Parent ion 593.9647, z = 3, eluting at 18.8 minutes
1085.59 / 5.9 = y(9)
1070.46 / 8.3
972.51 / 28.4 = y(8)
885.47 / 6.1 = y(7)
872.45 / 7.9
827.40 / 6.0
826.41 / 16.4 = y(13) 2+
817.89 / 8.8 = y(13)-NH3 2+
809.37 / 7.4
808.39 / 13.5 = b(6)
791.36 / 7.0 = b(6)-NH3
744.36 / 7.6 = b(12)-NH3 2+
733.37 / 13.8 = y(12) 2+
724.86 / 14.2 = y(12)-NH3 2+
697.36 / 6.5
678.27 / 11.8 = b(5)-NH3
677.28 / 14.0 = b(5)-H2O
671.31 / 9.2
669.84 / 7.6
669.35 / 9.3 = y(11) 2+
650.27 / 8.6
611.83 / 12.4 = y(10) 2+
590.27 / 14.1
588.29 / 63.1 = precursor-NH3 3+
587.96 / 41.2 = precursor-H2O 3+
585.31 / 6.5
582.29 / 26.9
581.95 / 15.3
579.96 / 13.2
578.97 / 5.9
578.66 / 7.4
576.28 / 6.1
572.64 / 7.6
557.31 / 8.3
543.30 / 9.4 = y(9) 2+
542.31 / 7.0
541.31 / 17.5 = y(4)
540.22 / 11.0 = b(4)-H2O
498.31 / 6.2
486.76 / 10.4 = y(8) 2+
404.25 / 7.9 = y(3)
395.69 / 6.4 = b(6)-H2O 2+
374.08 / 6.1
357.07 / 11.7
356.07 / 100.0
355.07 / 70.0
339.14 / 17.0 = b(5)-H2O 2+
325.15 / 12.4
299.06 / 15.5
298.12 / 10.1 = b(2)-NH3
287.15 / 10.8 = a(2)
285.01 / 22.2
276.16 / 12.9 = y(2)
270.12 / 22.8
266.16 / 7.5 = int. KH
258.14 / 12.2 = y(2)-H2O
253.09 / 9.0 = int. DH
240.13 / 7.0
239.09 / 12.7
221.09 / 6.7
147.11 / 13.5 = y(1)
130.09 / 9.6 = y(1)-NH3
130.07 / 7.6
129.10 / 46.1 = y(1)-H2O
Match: QWQDHISSEKHKEK
Certainty: confident, 99%
Formula: C77H118N24O25; Matched intensity: 50%; Bond coverage: 11 of 13; Protein match: C3H1-type domain-containing protein (Zc3h7a, Q3UBH9); Protein positions: 870-883; Measured neutral mass: 1778.872 Da; Order not shown by the fragments: S8-K10

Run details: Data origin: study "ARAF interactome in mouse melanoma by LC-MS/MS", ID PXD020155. Sample species: Mus musculus. Recorded for this sample: strain: NRAS-mutated mouse melanoma cells; material: cultured melanoma cells; medium: HAM F-12 with 10% fetal bovine serum; extract: anti-ARAF immunoprecipitation, on-bead tryptic digest. The digesting enzyme was trypsin. The mass spectrometer used was Q Exactive HF-X, with HCD as the fragmentation method.